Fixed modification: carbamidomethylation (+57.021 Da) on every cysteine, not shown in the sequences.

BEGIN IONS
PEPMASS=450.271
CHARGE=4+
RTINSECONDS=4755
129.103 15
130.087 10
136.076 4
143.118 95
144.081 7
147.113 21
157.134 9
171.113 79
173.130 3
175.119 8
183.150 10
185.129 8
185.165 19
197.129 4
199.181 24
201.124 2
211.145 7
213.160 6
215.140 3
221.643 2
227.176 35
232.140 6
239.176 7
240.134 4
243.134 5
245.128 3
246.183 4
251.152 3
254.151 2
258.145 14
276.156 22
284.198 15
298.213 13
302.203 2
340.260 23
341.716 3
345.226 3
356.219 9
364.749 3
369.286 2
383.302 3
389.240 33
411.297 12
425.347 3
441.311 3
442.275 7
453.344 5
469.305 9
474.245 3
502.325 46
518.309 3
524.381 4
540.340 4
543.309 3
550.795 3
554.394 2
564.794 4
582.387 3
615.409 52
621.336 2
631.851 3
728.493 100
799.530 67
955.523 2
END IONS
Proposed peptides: {"VLPILHGLGTDSHLVVK": 0.90}
Mods: none
Formula: C83H140N22O22
Calculated monoisotopic mass: 1797.0513 Da
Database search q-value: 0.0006
From protein: Arf-GAP with Rho-GAP domain, ANK repeat and PH domain-containing protein 1 (ARAP1, Q96P48)
Position in protein: 1241-1257
Labelled peaks: 129.103 [y1-H2O] | 130.087 [y1-NH3] | 147.113 [y1] | 173.130 [y3²⁺] | 185.165 [a2] | 213.160 [b2] | 246.183 [y2] | 341.716 [y6²⁺] | 441.311 [y4-NH3] | 518.309 [b15³⁺] | 631.851 [y12²⁺] | 955.523 [y9]

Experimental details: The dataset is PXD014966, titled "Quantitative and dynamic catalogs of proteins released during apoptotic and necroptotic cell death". organism=Homo sapiens. The sample: time: 3 h; method: label-free. The digesting enzyme was trypsin. Fragmentation technique: HCD.